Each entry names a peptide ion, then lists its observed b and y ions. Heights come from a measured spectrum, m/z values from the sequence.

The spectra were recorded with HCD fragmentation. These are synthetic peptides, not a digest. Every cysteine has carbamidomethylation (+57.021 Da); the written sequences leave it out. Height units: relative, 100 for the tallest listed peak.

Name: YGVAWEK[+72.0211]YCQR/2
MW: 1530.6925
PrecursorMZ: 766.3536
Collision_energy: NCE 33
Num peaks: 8
175.119 69 y1
221.092 100 b2
303.178 12 y2
320.160 64 b3
391.198 18 b4
535.253 4 b8 2+
706.320 5 b6
1368.636 9 y10

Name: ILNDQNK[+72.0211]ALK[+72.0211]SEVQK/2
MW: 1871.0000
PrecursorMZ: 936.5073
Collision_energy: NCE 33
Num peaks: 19
147.113 27 y1
227.175 48 b2
275.171 32 y2
341.218 15 b3
374.240 30 y3
456.245 16 b4
503.282 21 y4
590.314 100 y5
698.347 8 b6
790.430 71 y6
898.463 8 b7
903.515 67 y7
969.500 7 b8
974.552 90 y8
1174.668 39 y9
1288.711 37 y10
1416.769 11 y11
1531.796 14 y12
1645.839 9 y13

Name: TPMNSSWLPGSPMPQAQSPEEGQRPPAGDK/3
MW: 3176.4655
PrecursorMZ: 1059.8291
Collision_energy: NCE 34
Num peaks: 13
147.113 33 y1
199.108 42 b2
584.304 80 y6
640.815 44 y12 2+
896.435 100 y17 2+
925.485 38 y9
1131.034 46 y22 2+
1280.616 82 y24 2+
1280.623 82 y12
1367.648 50 y26 2+
1367.655 50 y13
1566.751 36 y15
1791.862 43 y17

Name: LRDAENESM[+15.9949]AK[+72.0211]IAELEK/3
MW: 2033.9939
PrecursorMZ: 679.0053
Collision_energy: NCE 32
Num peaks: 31
147.113 41 y1
228.632 1 b4 2+
270.192 5 b2
276.155 22 y2
293.153 1 b5 2+
350.175 7 b6 2+
351.705 2 y6 2+
389.239 31 y3
414.696 14 b7 2+
451.763 6 y7 2+
456.257 21 b4
458.212 12 b8 2+
518.282 16 y4
531.730 6 b9 2+
560.800 9 y9 2+
567.248 2 b10 2+
585.299 33 b5
589.319 73 y5
604.316 2 y10 2+
667.306 4 b11 2+
699.342 44 b6
702.403 100 y6
828.385 39 b7
902.519 40 y7
915.417 29 b8
973.556 54 y8
1062.452 4 b9
1120.592 10 y9
1133.489 25 b10
1207.624 9 y10
1333.605 6 b11

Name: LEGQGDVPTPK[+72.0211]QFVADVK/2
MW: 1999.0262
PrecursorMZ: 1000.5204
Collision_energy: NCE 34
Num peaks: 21
147.113 7 y1
243.134 23 b2
246.181 13 y2
300.155 6 b3
361.208 5 y3
428.214 4 b4
432.245 10 y4
485.235 2 b5
531.314 6 y5
552.308 6 y9 2+
600.262 9 b6
651.359 2 y11 2+
678.382 12 y6
699.331 5 b7
700.893 2 y12 2+
806.441 8 y7
1103.609 43 y9
1204.657 8 y10
1301.710 100 y11
1400.778 10 y12
1572.827 6 y14

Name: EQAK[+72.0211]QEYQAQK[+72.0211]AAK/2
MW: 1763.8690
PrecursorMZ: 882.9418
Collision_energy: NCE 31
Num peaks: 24
147.113 50 y1
218.150 68 y2
258.108 76 b2
289.187 81 y3
475.217 4 b7 2+
489.303 82 y4
529.262 37 b4
617.362 32 y5
618.815 2 y10 2+
638.794 3 b10 2+
657.320 6 b5
688.399 82 y6
718.873 7 y11 2+
754.391 6 y12 2+
786.363 17 b6
816.457 38 y7
949.426 3 b7
979.521 89 y8
1108.563 96 y9
1148.522 2 b9
1236.622 100 y10
1276.580 4 b10
1436.738 41 y11
1507.775 21 y12

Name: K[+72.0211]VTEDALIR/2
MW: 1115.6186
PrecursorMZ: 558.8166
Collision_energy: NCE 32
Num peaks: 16
175.119 25 y1
288.203 3 y2
294.179 1 y5 2+
300.192 16 b2
401.239 7 b3
401.287 1 y3
409.224 1 y7 2+
472.324 13 y4
530.282 2 b4
587.351 8 y5
645.309 1 b5
716.346 1 b6
716.394 12 y6
817.441 100 y7
916.510 15 y8
942.514 1 b8

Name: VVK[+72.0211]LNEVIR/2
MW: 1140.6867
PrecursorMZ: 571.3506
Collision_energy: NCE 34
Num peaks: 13
175.119 20 y1
199.144 10 b2
288.203 6 y2
387.271 6 y3
399.260 16 b3
472.282 9 y7 2+
516.314 8 y4
521.816 5 y8 2+
630.357 52 y5
743.441 79 y6
755.430 2 b6
943.557 100 y7
1042.625 9 y8